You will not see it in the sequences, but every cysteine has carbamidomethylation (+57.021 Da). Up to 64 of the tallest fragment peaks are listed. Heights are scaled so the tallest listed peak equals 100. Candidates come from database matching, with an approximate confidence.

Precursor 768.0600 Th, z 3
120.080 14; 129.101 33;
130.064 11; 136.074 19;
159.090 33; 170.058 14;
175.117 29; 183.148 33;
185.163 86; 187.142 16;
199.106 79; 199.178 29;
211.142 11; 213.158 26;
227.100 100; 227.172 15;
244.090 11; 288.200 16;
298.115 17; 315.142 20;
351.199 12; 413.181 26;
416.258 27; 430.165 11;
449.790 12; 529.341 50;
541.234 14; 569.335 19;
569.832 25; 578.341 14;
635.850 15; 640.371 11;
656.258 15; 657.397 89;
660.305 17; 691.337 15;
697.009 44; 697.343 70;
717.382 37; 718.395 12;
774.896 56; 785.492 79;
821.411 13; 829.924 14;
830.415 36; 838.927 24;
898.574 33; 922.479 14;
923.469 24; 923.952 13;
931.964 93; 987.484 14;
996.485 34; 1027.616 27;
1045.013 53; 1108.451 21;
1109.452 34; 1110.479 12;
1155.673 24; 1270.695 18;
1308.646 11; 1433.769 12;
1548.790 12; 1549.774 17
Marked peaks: 136.074 is Y immonium, 159.090 is W immonium, 175.117 is y1, 185.163 is a2, 199.106 is int(PE-CO), 213.158 is b2, 227.100 is int(PE), 244.090 is int(QD), 288.200 is y2, 315.142 is int(WQ), 413.181 is int(PEW), 416.258 is y3, 430.165 is int(WQD), 449.790 is y7^2, 529.341 is y4, 541.234 is int(PEWQ), 569.335 is y9-H2O^2, 569.832 is y9-NH3^2, 578.341 is y9^2, 635.850 is y10^2, 640.371 is y5-NH3, 656.258 is int(PEWQD), 657.397 is y5, 697.009 is y16^3, 697.343 is y16^3 isotope, 717.382 is y11^2, 774.896 is y12^2, 785.492 is y6, 829.924 is y13-H2O^2, 830.415 is y13-NH3^2, 838.927 is y13^2, 898.574 is y7, 931.964 is y14^2, 987.484 is y15-H2O^2, 996.485 is y15^2, 1027.616 is y8, 1045.013 is y16^2, 1155.673 is y9, 1270.695 is y10, 1433.769 is y11, 1548.790 is y12
Putative IDs:
  IVPEWQDYDQEIKQLQIR as its M+1 isotope (90%)
PTMs: none
Elemental formula: C104H161N27O32
Intensity explained: 78%
Backbone bonds with an ion: 16 of 17
Source protein: UDP-glucose:glycoprotein glucosyltransferase 1 (UGGT1, Q9NYU2)

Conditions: Organism(s): Homo sapiens. Protein cleavage by trypsin. Fragmentation | HCD.